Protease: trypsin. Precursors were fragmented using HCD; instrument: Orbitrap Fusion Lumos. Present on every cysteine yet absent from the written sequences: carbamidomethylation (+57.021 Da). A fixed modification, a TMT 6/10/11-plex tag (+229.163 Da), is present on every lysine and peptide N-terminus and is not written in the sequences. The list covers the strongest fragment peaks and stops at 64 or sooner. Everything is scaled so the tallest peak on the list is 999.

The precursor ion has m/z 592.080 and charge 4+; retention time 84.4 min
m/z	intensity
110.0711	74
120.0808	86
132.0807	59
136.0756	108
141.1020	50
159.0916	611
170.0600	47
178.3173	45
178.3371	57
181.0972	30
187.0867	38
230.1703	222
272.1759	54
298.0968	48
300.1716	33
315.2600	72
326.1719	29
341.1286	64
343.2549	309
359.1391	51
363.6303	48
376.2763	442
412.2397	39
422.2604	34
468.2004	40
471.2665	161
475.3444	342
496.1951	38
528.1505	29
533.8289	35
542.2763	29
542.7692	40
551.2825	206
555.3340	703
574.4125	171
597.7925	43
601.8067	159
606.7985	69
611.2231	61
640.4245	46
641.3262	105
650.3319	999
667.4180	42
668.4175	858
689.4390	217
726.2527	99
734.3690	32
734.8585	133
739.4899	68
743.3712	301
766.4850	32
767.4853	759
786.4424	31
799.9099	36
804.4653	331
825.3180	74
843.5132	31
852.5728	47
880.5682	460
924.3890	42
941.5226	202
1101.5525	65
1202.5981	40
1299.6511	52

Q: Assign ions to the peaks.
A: y1 +K 376.2763, y2 +V 475.3444, y3 +V 574.4125, y4 +D 689.4390, y5 +D 804.4653, y6 +H 941.5226, y6++ 471.2665, y7 +C 1101.5525, y7++ 551.2825, y8 +T 1202.5981, y8++ 601.8067, y9 +P 1299.6511, y9++ 650.3319, y10++ +W 743.3712, y11++ +L 799.9099, b1 +I 343.2549, b3 +PD 555.3340, b4 +I 668.4175, b5 +V 767.4853, b6 +L 880.5682, y7-H2O++ 542.2763, y7-NH3++ 542.7692, y9-H2O++ 641.3262, y10-H2O++ 734.3690, y10-NH3++ 734.8585, a1 315.2600, a4 640.4245, a5 739.4899, a6 852.5728, int. LW-CO 272.1759, int. CH 298.0968, int. LW 300.1716, int. PDI 326.1719, int. PTC-H2O 341.1286, int. PTC 359.1391, int. PTCH 496.1951, int. CHDD 528.1505, int. PTCHD 611.2231, int. PTCHDD 726.2527, Imm-H 110.0711, Imm-W 159.0916, intact tag 230.1703

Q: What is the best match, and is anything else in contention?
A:
#1 IPDIVLWPTCHDDVVK (0.99)

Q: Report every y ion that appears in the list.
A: y1, y2, y3, y4, y5, y6, y7, y8, y9, y10 and y11.

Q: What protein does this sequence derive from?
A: Alkyldihydroxyacetonephosphate synthase, peroxisomal (AGPS, O00116), residues 205 to 220.

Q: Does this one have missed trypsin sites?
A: It has none.